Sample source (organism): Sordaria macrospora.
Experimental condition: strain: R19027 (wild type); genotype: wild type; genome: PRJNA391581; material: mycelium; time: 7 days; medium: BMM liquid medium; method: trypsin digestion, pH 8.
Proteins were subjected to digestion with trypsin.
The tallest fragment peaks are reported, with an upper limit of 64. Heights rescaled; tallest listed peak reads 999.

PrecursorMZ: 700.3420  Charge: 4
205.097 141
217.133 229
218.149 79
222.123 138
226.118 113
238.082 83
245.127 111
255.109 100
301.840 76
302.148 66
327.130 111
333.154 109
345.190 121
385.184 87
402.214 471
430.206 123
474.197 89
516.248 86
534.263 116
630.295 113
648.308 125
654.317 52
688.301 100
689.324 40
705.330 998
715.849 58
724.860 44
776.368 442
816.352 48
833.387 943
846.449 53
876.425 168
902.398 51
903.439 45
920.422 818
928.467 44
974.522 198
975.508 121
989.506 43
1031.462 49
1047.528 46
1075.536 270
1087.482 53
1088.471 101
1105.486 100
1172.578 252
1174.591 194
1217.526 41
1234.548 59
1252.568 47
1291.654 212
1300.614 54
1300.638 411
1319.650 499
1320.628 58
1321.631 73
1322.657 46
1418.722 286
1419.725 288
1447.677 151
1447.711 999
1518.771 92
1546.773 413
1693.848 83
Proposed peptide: AGPFGQLFRPDNFVFGQSGAGNNW(+15.99)AK
Match confidence: more likely than not, 75%
Also possible: nothing close
Annotation:
1447.711	b13
705.330	y6
833.387	y8
920.422	y9
402.214	y3-H2O
776.368	y7
1546.773	b14
1300.638	b12
217.133	internal PF-CO
974.522	b9
205.097	internal FG
648.308	y5
430.206	b5
534.263	y4
226.118	b3
245.127	internal PF
327.130	internal PDN
333.154	internal FGQ
1088.471	y11-NH3
688.301	y6-NH3
474.197	internal PDNF
1693.848	b15
218.149	y2
302.148	internal GPF
1234.548	y12-H2O
715.849	b13-NH3 2+
1087.482	y11-H2O
654.317	b7-NH3
902.398	y9-H2O
1031.462	y10-NH3
816.352	y8-NH3
1252.568	y12